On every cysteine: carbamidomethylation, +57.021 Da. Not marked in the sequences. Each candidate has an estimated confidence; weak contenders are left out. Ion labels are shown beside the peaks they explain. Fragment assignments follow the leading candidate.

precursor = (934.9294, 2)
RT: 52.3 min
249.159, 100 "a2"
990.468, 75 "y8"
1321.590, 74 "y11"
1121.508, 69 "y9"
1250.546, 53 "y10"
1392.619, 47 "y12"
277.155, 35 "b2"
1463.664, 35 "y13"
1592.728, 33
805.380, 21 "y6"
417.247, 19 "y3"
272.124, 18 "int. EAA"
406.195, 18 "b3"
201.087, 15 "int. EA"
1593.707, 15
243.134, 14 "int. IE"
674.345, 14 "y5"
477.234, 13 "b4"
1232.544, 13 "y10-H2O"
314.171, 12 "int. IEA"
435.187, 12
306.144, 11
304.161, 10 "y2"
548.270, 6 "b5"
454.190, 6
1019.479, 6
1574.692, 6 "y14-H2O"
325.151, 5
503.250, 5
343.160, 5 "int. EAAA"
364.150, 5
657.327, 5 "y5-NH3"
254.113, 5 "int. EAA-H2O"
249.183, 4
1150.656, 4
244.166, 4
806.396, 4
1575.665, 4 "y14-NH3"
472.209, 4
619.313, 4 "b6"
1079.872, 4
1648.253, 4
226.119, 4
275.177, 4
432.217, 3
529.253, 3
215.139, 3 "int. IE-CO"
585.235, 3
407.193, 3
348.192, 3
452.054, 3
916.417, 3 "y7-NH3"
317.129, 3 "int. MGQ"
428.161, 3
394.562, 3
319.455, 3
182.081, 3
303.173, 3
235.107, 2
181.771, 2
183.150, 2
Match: YIEAAAEMGQMQELER
Match confidence: 99%
Other candidates: none
Modified residues: none
Elemental formula: C78H125N21O28S2
Error: -0.1 ppm
Protein: Clathrin heavy chain (LMXM_36_1630, E9AST4)
Position in protein: 747-762
Species: Leishmania mexicana
Observed mass: 1867.844 Da

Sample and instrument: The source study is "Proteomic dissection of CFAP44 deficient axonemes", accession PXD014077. Derived from Leishmania mexicana MHOM/GT/2001/U1103. The study asks how loss of the axonemal protein CFAP44 changes the protein composition of the Leishmania mexicana flagellar axoneme. Flagellar skeletons were purified from CFAP44 knockout promastigotes and the parental Cas9 T7 line and compared by label-free quantitative proteomics. The sample: strain: MHOM/GT/2001/U1103 Cas9 T7; material: flagellar skeletons (axonemes) of promastigotes; genotype: parental (Cas9 T7); extract: detergent- and salt-insoluble flagellar skeleton fraction. Digestion of the proteins employed trypsin. Acquisition: HCD on Q Exactive.